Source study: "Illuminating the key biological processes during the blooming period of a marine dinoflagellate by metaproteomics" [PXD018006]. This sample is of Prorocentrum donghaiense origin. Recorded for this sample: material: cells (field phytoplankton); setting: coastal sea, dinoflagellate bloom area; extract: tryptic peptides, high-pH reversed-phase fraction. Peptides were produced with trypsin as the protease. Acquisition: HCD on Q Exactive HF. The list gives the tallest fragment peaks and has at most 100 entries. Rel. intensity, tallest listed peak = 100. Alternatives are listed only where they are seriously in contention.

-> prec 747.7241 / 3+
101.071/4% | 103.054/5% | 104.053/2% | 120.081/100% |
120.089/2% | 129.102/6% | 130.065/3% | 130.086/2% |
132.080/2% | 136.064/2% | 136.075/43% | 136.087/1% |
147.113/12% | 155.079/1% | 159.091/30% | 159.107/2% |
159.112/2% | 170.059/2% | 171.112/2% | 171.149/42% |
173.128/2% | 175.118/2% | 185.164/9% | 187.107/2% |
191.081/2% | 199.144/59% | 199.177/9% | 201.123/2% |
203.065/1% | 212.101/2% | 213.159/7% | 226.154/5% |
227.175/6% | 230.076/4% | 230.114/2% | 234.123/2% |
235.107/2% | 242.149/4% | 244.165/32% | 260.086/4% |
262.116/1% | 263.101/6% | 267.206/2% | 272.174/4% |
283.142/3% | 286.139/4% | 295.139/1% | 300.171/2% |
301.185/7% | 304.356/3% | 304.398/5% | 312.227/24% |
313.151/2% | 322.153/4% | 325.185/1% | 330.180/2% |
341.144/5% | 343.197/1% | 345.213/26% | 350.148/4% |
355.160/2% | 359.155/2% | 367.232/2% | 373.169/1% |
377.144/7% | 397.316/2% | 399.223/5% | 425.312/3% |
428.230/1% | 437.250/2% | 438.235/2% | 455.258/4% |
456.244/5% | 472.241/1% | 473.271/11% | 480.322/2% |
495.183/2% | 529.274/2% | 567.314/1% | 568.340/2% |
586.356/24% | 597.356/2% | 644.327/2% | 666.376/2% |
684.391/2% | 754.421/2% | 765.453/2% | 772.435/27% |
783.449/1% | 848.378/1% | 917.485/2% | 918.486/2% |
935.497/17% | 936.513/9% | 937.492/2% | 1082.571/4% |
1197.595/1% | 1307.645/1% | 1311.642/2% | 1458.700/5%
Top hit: VVLLGDSVFDNFYWLQTPK - secure, 99%
Modified residues: none
Precursor mass error: -0.6 ppm
Matched intensity: 86%
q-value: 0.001
Source protein: SGNH hydrolase-type esterase domain-containing protein (PCOR1329_LOCUS46768, A0ABN9UCI3)
Location: 179-197
Neutral mass: 2240.150 Da
Fragment matches: 147.113: y(1), 244.165: y(2), 345.213: y(3), 473.271: y(4), 586.356: y(5), 772.435: y(6), 935.497: y(7), 1082.571: y(8), 1311.642: y(10), 1458.700: y(11), 199.144: b(2), 312.227: b(3), 425.312: b(4), 597.356: b(6), 684.391: b(7), 129.102: y(1)-H2O, 130.086: y(1)-NH3, 226.154: y(2)-H2O, 455.258: y(4)-H2O, 456.244: y(4)-NH3, 568.340: y(5)-H2O, 754.421: y(6)-H2O, 917.485: y(7)-H2O, 666.376: b(7)-H2O, 765.453: b(8)-H2O, 171.149: a(2), 397.316: a(4), 159.112: internal-SV-CO, 171.112: internal-LG, 185.164: internal-VL-CO, 187.107: internal-SV, 203.065: internal-DS, 212.101: internal-QT-H2O, 213.159: internal-VL, 227.175: internal-LL, 230.076: internal-DN, 230.114: internal-QT, 234.123: internal-NF-CO, 235.107: internal-FD-CO, 242.149: internal-LQ, 260.086: internal-GDS, 262.116: internal-NF, 263.101: internal-FD, 272.174: internal-WL-CO, 286.139: internal-LGD, 300.171: internal-WL, 322.153: internal-YW-CO, 325.185: internal-LQT-H2O, 343.197: internal-LQT, 350.148: internal-YW, 359.155: internal-GDSV, 373.169: internal-LGDS, 377.144: internal-FDN, 399.223: internal-LLGD, 428.230: internal-WLQ, 529.274: internal-WLQT, 101.071: immonium Q, 120.081: immonium F, 136.075: immonium Y, 159.091: immonium W, 918.486: y(7)-H2O 13C